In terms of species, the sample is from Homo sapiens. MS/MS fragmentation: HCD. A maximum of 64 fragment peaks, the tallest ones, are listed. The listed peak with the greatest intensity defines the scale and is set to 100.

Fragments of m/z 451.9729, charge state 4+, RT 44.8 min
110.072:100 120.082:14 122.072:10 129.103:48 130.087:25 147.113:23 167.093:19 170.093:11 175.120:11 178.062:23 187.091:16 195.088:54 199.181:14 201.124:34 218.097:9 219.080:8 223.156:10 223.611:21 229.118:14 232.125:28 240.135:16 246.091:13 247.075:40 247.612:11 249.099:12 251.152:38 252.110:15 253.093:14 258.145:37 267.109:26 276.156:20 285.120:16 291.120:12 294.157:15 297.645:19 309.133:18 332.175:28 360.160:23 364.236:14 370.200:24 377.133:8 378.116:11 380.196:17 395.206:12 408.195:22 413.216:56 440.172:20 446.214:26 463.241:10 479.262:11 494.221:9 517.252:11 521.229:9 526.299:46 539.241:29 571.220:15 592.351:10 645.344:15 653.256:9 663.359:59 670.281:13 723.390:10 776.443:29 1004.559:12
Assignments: y1 +K 147.113; y2 +E 276.156; y3 +H 413.216; y4 +L 526.299; y5 +H 663.359; y6 +L 776.443; y8 +DL 1004.559; b3 +VGH 294.157; b5 +NM 539.241; b6 +M 670.281; y1-NH3 130.087; y2-H2O 258.145; y3-H2O 395.206; y5-H2O 645.344; b5-H2O 521.229; b6-NH3 653.256; a2 129.103; internal GH-CO 167.093; internal GH 195.088; internal DL-CO 201.124; internal NM-CO 218.097; internal MD-CO 219.080; internal LH-CO 223.156; internal DL 229.118; internal NM 246.091; internal MD 247.075; internal HE-H2O 249.099; internal LH 251.152; internal HN 252.110; internal HE 267.109; internal GHN 309.133; internal MDL 360.160; internal LLH 364.236; internal NMM 377.133; internal MMD 378.116; internal LHE 380.196; internal GHNM 440.172; internal DLLH 479.262; internal HLHE 517.252; H immonium 110.072
Proposed sequence: VGHNMMMDLLHLHEK
Estimated probability: 0.99
Mods: none
Molecular formula: C77H125N23O21S3
Explained intensity: 72%
Bond coverage: 10 of 14
From protein: Poly(A)-specific ribonuclease PNLDC1 (PNLDC1, Q8NA58)
Location: 253-267
Stretches of unproven order: V1-H3, N4-M5, D8-L9